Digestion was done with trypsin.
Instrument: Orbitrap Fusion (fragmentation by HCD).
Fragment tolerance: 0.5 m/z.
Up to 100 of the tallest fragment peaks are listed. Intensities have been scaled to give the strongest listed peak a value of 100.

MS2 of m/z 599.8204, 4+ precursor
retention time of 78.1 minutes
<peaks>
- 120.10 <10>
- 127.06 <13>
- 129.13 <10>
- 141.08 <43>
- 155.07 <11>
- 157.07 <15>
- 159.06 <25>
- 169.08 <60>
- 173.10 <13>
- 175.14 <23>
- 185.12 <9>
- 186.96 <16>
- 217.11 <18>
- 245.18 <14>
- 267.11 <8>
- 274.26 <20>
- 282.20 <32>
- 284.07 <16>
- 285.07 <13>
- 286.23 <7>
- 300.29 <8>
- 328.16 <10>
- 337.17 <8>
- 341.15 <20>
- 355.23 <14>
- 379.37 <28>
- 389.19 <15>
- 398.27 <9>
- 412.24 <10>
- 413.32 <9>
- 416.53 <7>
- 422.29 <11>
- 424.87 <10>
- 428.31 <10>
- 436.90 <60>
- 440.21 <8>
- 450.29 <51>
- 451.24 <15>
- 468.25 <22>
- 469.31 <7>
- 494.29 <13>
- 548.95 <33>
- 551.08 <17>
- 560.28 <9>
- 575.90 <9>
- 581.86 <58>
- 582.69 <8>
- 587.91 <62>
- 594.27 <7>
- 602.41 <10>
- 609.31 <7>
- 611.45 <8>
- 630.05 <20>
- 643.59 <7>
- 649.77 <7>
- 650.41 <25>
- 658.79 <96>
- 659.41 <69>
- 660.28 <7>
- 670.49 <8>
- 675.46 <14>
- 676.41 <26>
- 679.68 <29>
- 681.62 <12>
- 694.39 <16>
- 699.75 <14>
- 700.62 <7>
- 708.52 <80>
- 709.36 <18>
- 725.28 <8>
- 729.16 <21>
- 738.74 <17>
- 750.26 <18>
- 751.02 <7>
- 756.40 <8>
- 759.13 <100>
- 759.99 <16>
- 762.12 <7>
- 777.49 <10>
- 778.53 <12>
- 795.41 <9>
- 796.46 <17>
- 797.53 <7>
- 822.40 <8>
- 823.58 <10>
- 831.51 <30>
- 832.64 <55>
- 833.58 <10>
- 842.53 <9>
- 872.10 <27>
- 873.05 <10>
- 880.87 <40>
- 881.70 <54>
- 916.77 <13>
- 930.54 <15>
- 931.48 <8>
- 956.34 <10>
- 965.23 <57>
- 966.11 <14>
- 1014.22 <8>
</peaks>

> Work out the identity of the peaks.
- 175.14: y(1)
- 436.90: y(7)++
- 658.79: y(11)++
- 708.52: y(12)++
- 759.13: y(13)++
- 832.64: y(14)++
- 880.87: y(15)++
- 587.91: y(15)+++
- 916.77: y(16)++
- 965.23: y(17)++
- 186.96: b(2)
- 284.07: b(3)
- 355.23: b(4)
- 468.25: b(5)
- 649.77: y(11)-H2O++
- 169.08: b(2)-H2O
- 337.17: b(4)-H2O
- 450.29: b(5)-H2O
- 159.06: a(2)
- 120.10: imm. F
- 451.24: b(5)-H2O 13C
- 469.31: b(5) 13C

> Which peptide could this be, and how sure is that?
ADPALPAPFTVDTLDDRIANKR (99%)

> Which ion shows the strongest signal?
Assignment for m/z 759.13: y(13)++, i.e. the last 13 residues (TVDTLDDRIANKR), charge 2+.

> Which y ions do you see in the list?
y1, y7, y11, y12, y13, y14, y15, y16 and y17.

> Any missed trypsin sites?
2 (after R17 and K21).